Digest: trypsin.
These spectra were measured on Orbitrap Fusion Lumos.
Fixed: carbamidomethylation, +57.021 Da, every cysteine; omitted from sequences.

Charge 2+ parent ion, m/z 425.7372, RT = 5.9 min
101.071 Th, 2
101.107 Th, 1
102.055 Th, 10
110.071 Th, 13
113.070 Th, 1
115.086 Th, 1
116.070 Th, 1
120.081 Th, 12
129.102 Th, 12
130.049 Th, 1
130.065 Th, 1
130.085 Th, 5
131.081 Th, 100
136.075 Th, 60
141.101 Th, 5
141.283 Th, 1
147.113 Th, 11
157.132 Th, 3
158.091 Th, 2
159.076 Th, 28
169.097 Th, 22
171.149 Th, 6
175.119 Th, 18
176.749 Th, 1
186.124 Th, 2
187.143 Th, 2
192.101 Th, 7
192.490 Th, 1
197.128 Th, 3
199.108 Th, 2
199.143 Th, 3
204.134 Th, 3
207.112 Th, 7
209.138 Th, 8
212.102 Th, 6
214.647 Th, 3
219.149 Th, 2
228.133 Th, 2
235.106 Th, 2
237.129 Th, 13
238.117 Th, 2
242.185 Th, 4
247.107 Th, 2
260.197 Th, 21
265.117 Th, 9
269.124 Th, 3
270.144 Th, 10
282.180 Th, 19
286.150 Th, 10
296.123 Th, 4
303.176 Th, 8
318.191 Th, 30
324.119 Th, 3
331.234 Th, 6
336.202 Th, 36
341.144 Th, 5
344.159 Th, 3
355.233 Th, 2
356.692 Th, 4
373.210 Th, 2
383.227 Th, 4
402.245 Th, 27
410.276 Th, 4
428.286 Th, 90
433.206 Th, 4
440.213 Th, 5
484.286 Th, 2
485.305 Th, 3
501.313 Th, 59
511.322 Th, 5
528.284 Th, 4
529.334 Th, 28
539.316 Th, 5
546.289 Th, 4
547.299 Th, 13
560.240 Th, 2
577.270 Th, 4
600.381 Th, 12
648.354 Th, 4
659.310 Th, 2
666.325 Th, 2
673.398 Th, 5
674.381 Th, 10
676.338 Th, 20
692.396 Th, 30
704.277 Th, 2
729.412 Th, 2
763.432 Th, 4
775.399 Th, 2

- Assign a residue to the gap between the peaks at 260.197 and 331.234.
  The two peaks differ by 71.037; this matches alanine (A), residue mass 71.037.

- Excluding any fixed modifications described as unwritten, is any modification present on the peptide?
  None.

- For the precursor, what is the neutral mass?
  Neutral mass = 2 × (m/z − 1.00728) = 849.460 Da.

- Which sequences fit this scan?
  SAYTPALK, 99%

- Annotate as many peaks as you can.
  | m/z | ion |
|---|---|
| 101.107 | immonium K |
| 129.102 | y1-H2O |
| 130.085 | y1-NH3 |
| 131.081 | a2 |
| 136.075 | immonium Y |
| 141.101 | internal PA-CO |
| 147.113 | y1 |
| 159.076 | b2 |
| 169.097 | internal PA |
| 199.108 | internal TP |
| 207.112 | internal AY-CO |
| 214.647 | y4++ |
| 235.106 | internal AY |
| 242.185 | y2-H2O |
| 247.107 | internal YT-H2O |
| 260.197 | y2 |
| 265.117 | internal YT |
| 270.144 | internal TPA |
| 282.180 | internal PAL |
| 331.234 | y3 |
| 383.227 | internal TPAL |
| 410.276 | y4-H2O |
| 428.286 | y4 |
| 433.206 | internal AYTP |
| 511.322 | y5-H2O |
| 529.334 | y5 |
| 674.381 | y6-H2O |
| 692.396 | y6 |
| 763.432 | y7 |

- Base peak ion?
  m/z 131.081 = a2; the first 2 residues (SA), charge 1+, minus CO.

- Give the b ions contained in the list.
  b2.